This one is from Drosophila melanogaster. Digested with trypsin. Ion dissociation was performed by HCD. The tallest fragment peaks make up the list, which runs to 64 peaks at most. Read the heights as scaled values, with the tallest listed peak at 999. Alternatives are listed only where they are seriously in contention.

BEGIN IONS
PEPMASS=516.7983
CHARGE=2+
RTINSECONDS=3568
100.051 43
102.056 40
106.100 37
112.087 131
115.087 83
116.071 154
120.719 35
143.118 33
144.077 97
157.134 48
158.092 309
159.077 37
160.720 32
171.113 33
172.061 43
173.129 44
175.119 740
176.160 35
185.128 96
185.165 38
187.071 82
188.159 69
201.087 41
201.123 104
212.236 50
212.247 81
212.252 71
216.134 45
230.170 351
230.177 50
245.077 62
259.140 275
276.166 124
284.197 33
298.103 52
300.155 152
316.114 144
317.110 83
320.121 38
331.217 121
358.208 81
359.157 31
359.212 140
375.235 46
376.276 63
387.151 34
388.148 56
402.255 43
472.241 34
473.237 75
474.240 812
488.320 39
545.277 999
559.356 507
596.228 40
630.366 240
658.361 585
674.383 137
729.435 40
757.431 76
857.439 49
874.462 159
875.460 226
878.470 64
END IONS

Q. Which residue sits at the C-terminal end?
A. Residue: arginine (R).

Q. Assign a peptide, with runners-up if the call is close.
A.
- (+229.16)-EDALVTR, very high

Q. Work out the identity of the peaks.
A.
- 175.119: y1 +R
- 276.166: y2 +T
- 375.235: y3 +V
- 488.320: y4 +L
- 559.356: y5 +A
- 674.383: y6 +D
- 359.212: b1 +(+229.16)-E
- 474.240: b2 +D
- 545.277: b3 +A
- 658.361: b4 +L
- 757.431: b5 +V
- 158.092: y1-NH3
- 259.140: y2-NH3
- 358.208: y3-NH3
- 331.217: a1
- 630.366: a4
- 729.435: a5
- 157.134: internal AL-CO
- 159.077: internal DA-CO
- 173.129: internal VT-CO
- 185.128: internal AL
- 187.071: internal DA
- 201.123: internal VT
- 284.197: internal ALV
- 300.155: internal DAL
- 102.056: immonium E
- 112.087: immonium R-NH3
- 230.170: cleaved tag

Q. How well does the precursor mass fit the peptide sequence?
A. Against the calculated m/z of 516.7980, the error is +0.6 ppm.